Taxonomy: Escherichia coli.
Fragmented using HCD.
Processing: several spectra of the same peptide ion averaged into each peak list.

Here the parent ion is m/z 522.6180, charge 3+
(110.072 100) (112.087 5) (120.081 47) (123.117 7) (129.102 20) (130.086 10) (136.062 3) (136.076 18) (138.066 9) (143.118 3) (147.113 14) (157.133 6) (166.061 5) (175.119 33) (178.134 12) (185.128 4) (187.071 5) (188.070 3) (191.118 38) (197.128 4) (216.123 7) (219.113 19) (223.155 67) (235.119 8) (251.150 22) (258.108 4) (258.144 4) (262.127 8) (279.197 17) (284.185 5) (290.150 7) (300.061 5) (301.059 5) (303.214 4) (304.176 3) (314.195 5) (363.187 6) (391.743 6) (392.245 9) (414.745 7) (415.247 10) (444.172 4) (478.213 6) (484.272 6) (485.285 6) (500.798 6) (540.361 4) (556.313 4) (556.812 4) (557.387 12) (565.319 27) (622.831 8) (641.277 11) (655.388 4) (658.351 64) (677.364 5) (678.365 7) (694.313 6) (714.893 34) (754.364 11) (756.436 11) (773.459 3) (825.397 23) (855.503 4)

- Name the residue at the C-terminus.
  Residue: arginine (R).

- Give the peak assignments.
  Imm-H: 110.072
Imm-R-NH3: 112.087
int(IA-CO): 157.133
y1: 175.119
int(IA): 185.128
int(AD): 187.071
b4 2+: 219.113
a2: 223.155
b2: 251.150
int(EQ): 258.108
y4 2+: 279.197
b3-H2O: 304.176
y2-NH3: 314.195
int(ADEQ): 444.172
y8 2+: 500.798
y4-NH3: 540.361
y9-H2O 2+: 556.313
y9-H2O 2+ iso1: 556.812
y4: 557.387
y9 2+: 565.319
y10 2+: 622.831
y5-NH3: 655.388
y11 2+: 658.351
b6: 694.313
y12 2+: 714.893
y6-NH3: 756.436
y6: 773.459
y7-NH3: 855.503

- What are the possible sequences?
    HIADEQVTDILRR (prob. 0.99)

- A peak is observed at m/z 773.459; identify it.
  What appears at m/z 773.459 is y6, namely the last 6 residues (TDILRR), charge 1+.

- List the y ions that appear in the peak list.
  y1, y4, y6, y8, y9, y10, y11 and y12.